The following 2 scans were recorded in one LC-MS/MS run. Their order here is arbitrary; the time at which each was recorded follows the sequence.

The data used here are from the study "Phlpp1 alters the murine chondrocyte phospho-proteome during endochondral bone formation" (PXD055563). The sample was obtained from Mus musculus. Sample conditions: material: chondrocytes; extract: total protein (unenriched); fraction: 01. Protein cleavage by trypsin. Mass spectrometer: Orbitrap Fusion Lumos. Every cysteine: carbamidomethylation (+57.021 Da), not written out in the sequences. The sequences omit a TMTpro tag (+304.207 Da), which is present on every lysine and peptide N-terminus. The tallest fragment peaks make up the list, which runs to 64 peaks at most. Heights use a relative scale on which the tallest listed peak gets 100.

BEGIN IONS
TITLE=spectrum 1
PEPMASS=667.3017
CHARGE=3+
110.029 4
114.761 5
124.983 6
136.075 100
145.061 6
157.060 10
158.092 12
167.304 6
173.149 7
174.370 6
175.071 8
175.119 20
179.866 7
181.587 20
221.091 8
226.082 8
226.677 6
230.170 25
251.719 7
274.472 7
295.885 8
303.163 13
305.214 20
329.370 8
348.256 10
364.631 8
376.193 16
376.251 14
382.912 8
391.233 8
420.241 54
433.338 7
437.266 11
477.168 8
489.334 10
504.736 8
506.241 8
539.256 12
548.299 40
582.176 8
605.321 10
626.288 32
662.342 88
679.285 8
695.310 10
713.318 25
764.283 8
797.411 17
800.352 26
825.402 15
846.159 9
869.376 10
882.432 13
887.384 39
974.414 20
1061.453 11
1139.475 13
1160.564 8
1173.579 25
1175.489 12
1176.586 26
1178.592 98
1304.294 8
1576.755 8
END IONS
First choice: N[+0.9840]QGGYGGSSSSSSYGSGR, 99%
Fragment annotation:
Y immonium	136.075
int(GS)	145.061
int(SS-H2O)	157.060
y1-NH3	158.092
int(SS)	175.071
y1	175.119
int(GY)	221.091
intact tag	305.214
y4	376.193
b1	420.241
y5	539.256
b2	548.299
b3	605.321
y6	626.288
b4	662.342
y7-H2O	695.310
y7	713.318
a5	797.411
y8	800.352
b5	825.402
y9-H2O	869.376
b6	882.432
y9	887.384
y10	974.414
y11	1061.453
y13	1175.489
RT: 31.8 min

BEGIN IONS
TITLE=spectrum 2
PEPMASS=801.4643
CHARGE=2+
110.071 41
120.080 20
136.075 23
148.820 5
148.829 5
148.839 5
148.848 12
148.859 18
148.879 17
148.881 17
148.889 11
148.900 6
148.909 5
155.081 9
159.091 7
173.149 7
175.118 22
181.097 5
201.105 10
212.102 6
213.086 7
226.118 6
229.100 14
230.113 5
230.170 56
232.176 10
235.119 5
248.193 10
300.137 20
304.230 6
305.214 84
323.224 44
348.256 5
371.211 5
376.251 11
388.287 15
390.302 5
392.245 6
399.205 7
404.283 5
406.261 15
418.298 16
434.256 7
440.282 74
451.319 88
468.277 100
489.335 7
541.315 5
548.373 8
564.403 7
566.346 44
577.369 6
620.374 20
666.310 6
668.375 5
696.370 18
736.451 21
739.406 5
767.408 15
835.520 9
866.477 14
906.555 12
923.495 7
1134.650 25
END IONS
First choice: YPMAVGLN[+0.9840]K, 99%
Fragment annotation:
Y immonium	136.075
int(PM-CO)	201.105
int(PM)	229.100
int(PMA)	300.137
intact tag	305.214
int(PMAV)	399.205
a1	440.282
y1	451.319
b1	468.277
y2	566.346
a3	668.375
b3	696.370
y4	736.451
b4	767.408
y5	835.520
b5	866.477
y6	906.555
b6	923.495
y8	1134.650
RT: 86.0 min